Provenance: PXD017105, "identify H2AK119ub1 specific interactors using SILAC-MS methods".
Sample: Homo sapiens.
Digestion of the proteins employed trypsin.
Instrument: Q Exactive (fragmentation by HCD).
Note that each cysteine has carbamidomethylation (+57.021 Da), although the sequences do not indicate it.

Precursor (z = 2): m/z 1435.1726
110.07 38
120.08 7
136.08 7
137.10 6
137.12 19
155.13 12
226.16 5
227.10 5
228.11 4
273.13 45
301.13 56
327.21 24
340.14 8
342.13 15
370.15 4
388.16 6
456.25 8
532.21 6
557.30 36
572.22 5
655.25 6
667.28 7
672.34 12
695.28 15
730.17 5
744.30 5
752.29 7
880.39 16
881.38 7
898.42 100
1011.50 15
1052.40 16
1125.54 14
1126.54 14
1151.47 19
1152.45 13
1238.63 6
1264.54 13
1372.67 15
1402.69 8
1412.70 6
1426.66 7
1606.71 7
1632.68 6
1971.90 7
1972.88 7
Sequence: HYSSGYGQGDVLGFYINLPEDTETAK(+8.01) (prob. 0.99)
Chemical formula: C122[13C]6H185N29[15N]2O44
Error: -0.9 ppm
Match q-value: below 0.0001
Residues the ladder does not order: H1-Y2, S4-G5, Q8-D10, G13-Y15, P19-D21
Marked peaks: 155.13: y1, 226.16: y2, 327.21: y3, 456.25: y4, 557.30: y5, 898.42: y8, 1011.50: y9, 1125.54: y10, 1238.63: y11, 301.13: b2, 388.16: b3, 532.21: b5, 695.28: b6, 752.29: b7, 1052.40: b10, 1151.47: b11, 1264.54: b12, 1971.90: b18, 137.12: y1-H2O, 370.15: b3-H2O, 273.13: a2, 667.28: a6, 1426.66: p-NH3++, 227.10: internal-PE, 342.13: internal-PED, 572.22: internal-PEDTE, 110.07: immonium H, 120.08: immonium F, 136.08: immonium Y, 1126.54: y10 iso1